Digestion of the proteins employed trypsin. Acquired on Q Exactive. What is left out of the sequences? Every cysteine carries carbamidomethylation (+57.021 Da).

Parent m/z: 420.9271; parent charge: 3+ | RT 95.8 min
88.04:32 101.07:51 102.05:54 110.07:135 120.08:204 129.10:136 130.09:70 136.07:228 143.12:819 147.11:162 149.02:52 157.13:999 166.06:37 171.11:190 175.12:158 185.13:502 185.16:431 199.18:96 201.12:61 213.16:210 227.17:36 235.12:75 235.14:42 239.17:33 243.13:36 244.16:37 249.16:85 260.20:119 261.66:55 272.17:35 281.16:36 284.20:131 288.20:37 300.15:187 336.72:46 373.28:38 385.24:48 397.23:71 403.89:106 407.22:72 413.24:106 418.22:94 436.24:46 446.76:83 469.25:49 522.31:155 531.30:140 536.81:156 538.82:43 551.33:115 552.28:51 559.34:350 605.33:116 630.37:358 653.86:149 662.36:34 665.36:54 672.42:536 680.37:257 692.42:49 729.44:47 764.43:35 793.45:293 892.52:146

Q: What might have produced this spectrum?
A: AIALVIETFRK (prob. 0.99)

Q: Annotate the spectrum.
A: 147.11 y1, 551.33 y4, 680.37 y5, 793.45 y6, 397.23 y6 2+, 892.52 y7, 446.76 y7 2+, 538.82 y9 2+, 185.13 b2, 129.10 y1-H2O, 130.09 y1-NH3, 662.36 y5-H2O, 157.13 a2, 284.20 internal-ALV, 102.05 immonium E, 120.08 immonium F

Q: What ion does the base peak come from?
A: The peak at m/z 157.13 is the ion a2, which here means the first 2 residues (AI), charge 1+, minus CO.

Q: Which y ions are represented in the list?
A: y1, y4, y5, y6, y7 and y9.